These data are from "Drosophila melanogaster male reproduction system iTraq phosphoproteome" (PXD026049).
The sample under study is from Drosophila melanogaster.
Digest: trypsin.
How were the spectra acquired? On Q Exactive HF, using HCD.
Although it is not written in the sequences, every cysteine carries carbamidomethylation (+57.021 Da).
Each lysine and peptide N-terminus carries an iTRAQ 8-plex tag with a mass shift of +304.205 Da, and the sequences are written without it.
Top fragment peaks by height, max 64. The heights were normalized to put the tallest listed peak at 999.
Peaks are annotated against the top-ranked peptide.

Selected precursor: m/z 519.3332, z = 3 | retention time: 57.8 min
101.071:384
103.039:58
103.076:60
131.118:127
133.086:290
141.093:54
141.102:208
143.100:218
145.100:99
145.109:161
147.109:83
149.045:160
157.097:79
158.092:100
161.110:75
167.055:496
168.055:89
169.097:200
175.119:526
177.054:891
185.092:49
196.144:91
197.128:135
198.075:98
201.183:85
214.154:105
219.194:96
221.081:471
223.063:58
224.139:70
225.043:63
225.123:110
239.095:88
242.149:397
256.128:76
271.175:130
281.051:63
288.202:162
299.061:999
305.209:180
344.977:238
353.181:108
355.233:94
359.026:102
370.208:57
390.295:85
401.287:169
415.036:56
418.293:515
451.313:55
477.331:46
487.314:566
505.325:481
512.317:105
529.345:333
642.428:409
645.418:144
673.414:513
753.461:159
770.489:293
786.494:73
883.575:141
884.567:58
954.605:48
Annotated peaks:
- 487.314: b2-H2O
- 175.119: y1
- 418.293: b1
- 673.414: b4
- 505.325: b2
- 642.428: y5
- 101.071: Imm-Q
- 529.345: y4
- 770.489: y6
- 305.209: intact tag
- 401.287: y3
- 288.202: y2
- 753.461: y6-NH3
- 645.418: a4
- 883.575: y7
- 271.175: y2-NH3
- 512.317: y4-NH3
- 158.092: y1-NH3
- 355.233: internal-LQL
- 390.295: a1
- 256.128: internal-SPA
- 786.494: b5
- 370.208: internal-QLQ
- 954.605: y8
- 477.331: a2
Top candidate: ISPALQLQLLR (prob. 99%)
Precursor error: +0.9 ppm
Intensity explained: 45%
Cleavages seen: 10 of 10
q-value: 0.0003
From protein: Accessory gland protein Acp36DE (Acp36DE, Q9V3R1)
Taxon: Drosophila melanogaster
Precursor neutral mass: 1554.978 Da
Stretches of unproven order: none